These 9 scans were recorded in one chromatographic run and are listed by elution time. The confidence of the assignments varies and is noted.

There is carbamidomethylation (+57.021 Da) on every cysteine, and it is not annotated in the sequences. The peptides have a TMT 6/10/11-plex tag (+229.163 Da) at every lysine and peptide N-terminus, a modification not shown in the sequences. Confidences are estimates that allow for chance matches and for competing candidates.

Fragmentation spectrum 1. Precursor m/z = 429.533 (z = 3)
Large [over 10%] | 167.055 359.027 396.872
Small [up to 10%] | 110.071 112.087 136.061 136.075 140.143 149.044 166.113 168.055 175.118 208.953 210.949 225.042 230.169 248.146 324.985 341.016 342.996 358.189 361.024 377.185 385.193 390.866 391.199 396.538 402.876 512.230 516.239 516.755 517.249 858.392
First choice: HS[Phospho]SGYDRR, tentative; or HSS[Phospho]GYDRR, doubtful
Localization is not certain.
Ions assigned (best match):
Imm-H: 110.071
Imm-R-17: 112.087
Imm-Y: 136.075
y2^2: 166.113
y1: 175.118
whole tag: 230.169
y6^2: 377.185
p-98^3: 396.872
b6-98: 858.392

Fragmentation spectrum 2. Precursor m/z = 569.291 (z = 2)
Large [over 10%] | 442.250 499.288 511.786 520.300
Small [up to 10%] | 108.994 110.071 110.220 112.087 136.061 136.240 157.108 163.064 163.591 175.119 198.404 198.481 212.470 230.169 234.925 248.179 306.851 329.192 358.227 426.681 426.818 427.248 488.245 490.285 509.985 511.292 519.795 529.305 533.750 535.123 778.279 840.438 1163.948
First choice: no peptide assigned

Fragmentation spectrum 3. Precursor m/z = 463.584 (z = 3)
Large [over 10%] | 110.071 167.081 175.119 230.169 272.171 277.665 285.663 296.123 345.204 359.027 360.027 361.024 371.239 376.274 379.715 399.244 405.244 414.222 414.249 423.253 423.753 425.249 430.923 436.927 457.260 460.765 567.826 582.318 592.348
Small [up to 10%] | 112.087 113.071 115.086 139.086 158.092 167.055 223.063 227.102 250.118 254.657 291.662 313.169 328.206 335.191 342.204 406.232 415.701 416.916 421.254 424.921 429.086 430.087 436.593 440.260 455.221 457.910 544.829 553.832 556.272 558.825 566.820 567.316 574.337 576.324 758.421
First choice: no reliable match

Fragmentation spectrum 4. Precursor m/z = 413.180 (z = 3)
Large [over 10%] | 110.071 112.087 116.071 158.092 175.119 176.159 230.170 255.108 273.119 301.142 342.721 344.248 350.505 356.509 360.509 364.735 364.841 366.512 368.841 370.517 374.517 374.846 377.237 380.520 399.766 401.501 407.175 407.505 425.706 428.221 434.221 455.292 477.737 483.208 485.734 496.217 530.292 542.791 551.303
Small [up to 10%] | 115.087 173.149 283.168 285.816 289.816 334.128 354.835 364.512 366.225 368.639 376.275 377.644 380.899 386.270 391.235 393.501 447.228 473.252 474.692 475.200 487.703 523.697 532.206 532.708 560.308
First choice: not identified

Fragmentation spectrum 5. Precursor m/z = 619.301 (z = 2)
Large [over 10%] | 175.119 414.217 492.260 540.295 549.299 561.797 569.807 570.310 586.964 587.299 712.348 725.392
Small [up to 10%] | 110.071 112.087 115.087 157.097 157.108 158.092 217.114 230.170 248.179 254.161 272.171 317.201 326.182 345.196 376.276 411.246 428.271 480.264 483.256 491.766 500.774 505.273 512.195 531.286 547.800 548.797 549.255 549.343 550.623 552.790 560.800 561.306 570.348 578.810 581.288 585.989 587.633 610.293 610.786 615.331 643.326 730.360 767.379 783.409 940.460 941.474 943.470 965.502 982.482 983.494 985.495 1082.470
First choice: SYYS[Phospho]PRR, tentative
Ions assigned:
Imm-R-17: 112.087
y1-18: 157.108
y1-17: 158.092
y1: 175.119
whole tag: 230.170
b1: 317.201
y3-17: 411.246
y3: 428.271
b2: 480.264
b6-98^2: 483.256
p-98^2: 570.310
p-18^2: 610.293
p-17^2: 610.786
a3: 615.331
b3: 643.326
b4-98: 712.348
b6-98: 965.502

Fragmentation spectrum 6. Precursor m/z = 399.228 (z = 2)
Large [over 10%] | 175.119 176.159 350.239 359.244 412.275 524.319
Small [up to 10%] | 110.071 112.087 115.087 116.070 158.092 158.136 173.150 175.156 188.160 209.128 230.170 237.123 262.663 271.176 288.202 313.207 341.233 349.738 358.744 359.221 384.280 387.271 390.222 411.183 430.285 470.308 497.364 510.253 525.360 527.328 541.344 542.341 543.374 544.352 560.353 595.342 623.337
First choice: no confident match

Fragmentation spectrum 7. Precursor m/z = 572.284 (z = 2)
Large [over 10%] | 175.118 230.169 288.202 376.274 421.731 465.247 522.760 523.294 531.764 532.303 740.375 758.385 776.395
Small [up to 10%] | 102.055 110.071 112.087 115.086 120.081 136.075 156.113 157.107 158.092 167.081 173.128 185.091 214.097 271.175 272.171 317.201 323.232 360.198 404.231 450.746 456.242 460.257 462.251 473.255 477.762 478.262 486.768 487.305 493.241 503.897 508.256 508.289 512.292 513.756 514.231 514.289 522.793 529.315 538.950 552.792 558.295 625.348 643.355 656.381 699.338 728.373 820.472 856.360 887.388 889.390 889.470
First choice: SSS[Phospho]LGDIR, fairly confident; or SS[Phospho]SLGDIR, doubtful
Localization is not certain.
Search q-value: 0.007
Ions assigned (best match):
Imm-R-17: 112.087
y1-18: 157.107
y1-17: 158.092
y1: 175.118
whole tag: 230.169
y2-17: 271.175
y2: 288.202
b1: 317.201
b2: 404.231
b3-98: 473.255
p-98^2: 523.294
b5-98: 643.355
b6-98: 758.385
b6: 856.360

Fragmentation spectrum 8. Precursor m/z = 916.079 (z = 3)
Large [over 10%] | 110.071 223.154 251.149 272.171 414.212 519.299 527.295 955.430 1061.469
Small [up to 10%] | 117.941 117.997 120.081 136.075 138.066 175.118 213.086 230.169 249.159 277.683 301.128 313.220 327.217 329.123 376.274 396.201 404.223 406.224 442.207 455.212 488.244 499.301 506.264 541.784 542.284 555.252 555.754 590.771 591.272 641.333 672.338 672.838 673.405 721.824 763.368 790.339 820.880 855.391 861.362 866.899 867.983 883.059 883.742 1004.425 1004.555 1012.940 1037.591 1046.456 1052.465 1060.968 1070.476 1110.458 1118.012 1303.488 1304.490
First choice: unidentified

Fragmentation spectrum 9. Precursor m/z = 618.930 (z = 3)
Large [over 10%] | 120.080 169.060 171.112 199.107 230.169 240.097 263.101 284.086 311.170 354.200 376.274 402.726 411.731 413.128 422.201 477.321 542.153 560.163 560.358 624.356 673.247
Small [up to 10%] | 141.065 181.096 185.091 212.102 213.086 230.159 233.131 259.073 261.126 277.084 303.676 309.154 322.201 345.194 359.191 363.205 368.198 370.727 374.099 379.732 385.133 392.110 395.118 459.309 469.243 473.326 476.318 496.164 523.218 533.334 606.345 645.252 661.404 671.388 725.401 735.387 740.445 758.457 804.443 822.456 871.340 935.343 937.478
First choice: not identified

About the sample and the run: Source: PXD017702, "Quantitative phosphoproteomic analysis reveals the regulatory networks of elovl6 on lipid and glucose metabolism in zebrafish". The specimen is from Danio rerio. Sample conditions: material: liver; extract: IMAC phosphopeptide enrichment; tmt mix: wild type and elovl6 knockout livers. The digestion used trypsin. The instrument was Q Exactive Plus, and the fragmentation method was HCD.